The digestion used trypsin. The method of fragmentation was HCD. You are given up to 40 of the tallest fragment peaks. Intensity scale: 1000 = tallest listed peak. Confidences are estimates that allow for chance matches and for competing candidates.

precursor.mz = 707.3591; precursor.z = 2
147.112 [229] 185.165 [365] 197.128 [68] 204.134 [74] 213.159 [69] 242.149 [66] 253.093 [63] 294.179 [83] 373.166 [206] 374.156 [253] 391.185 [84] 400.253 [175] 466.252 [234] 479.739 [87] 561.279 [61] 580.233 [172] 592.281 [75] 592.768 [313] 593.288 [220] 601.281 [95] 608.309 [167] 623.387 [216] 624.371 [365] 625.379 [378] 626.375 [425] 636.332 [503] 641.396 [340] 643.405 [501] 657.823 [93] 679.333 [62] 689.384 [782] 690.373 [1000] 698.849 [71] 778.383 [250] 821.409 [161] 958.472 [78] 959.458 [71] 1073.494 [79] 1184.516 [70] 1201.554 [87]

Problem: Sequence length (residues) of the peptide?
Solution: 13 residues in total.

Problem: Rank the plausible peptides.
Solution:
1. VIQDHNAPGSTFK (very strong)

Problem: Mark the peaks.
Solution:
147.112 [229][y1] 185.165 [365][a2] 197.128 [68][unassigned] 204.134 [74][unassigned] 213.159 [69][b2] 242.149 [66][unassigned] 253.093 [63][unassigned] 294.179 [83][y2] 373.166 [206][unassigned] 374.156 [253][unassigned] 391.185 [84][unassigned] 400.253 [175][unassigned] 466.252 [234][unassigned] 479.739 [87][y9++] 561.279 [61][unassigned] 580.233 [172][unassigned] 592.281 [75][y11-H2O++] 592.768 [313][y11-NH3++] 593.288 [220][unassigned] 601.281 [95][y11++] 608.309 [167][unassigned] 623.387 [216][unassigned] 624.371 [365][unassigned] 625.379 [378][unassigned] 626.375 [425][unassigned] 636.332 [503][y6] 641.396 [340][unassigned] 643.405 [501][unassigned] 657.823 [93][y12++] 679.333 [62][unassigned] 689.384 [782][unassigned] 690.373 [1000][unassigned] 698.849 [71][p-NH3++] 778.383 [250][b7] 821.409 [161][y8] 958.472 [78][y9] 959.458 [71][unassigned] 1073.494 [79][y10] 1184.516 [70][unassigned] 1201.554 [87][y11]

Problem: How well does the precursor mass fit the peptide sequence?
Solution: The deviation from the calculated m/z of 707.3597 is -0.8 ppm.